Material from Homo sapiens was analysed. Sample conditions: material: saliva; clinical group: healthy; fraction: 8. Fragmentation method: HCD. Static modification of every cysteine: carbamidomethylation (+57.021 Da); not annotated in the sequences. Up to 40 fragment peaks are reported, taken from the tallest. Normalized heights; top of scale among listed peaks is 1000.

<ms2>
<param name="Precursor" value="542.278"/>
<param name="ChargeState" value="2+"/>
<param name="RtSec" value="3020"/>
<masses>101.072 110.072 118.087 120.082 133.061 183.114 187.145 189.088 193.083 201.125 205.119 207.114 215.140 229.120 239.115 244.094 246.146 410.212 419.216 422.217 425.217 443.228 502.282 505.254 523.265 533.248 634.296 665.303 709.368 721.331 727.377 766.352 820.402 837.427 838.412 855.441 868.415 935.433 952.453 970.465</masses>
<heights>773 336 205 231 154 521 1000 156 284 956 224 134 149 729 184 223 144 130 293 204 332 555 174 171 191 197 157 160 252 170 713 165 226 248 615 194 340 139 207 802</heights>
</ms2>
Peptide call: LDQGNLHTSV
Conf.: very strong, 99%
PTMs: none | Formula: C45H74N14O17 | Calculated monoisotopic mass: 1082.5356 Da | Share of listed intensity explained: 63% | Bonds covered: 6 of 9 | Source protein: Cornulin (CRNN, Q9UBG3) | Residues: 455-464 | Order taken from the database: G4-L6, H7-T8
Assigned peaks:
a2 201.125
y9 970.465
immonium Q 101.072
b2 229.120
y7 727.377
y8-NH3 838.412
y4 443.228
immonium H 110.072
y4-H2O 425.217
y8-H2O++ 419.216
y7-H2O 709.368
y8-H2O 837.427
y2 205.119
internal-DQ 244.094
y9-H2O 952.453
y1 118.087
internal-GNLH 422.217
y8 855.441
internal-HT 239.115
internal-TS 189.088